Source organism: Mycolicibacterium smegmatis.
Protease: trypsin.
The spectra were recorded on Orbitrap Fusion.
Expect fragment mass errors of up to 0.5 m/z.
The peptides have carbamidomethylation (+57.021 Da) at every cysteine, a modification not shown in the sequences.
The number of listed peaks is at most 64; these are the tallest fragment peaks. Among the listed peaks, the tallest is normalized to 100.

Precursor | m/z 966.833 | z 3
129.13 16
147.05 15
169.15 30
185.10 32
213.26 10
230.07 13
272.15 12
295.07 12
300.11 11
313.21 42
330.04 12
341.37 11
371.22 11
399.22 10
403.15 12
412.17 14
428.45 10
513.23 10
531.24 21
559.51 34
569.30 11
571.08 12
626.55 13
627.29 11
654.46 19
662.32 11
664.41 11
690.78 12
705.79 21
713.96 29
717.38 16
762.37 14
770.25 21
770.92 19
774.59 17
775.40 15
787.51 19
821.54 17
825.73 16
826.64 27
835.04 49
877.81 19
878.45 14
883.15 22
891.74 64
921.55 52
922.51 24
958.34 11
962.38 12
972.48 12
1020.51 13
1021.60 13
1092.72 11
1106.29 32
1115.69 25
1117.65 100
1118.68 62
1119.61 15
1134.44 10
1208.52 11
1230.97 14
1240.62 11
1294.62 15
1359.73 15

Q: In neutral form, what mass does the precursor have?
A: Computed: 2897.477 Da. Method: (m/z − 1.00728) × 3.

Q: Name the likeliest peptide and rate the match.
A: {"AGTTVSHKDKDGNDIELPVFGSVAEAIK": "98%"}

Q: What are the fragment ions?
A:
  129.13 b2
  147.05 y1
  230.07 b3
  313.21 y3-H2O or b4-H2O
  412.17 b5-H2O
  513.23 b10^2+ or y5-H2O
  531.24 y5
  559.51 y11^2+
  571.08 b11^2+
  627.29 b18^3+
  654.46 b7
  713.96 b14^2+
  717.38 y7
  774.59 y8
  835.04 b16^2+
  891.74 b17^2+
  921.55 y9
  922.51 y9 isotope
  1020.51 y10
  1117.65 y11
  1118.68 y11 isotope
  1230.97 y12
  1294.62 b13-NH3
  1359.73 y13

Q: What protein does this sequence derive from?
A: Succinate--CoA ligase [ADP-forming] subunit alpha (sucD, A0R3M3), residues 44 to 71.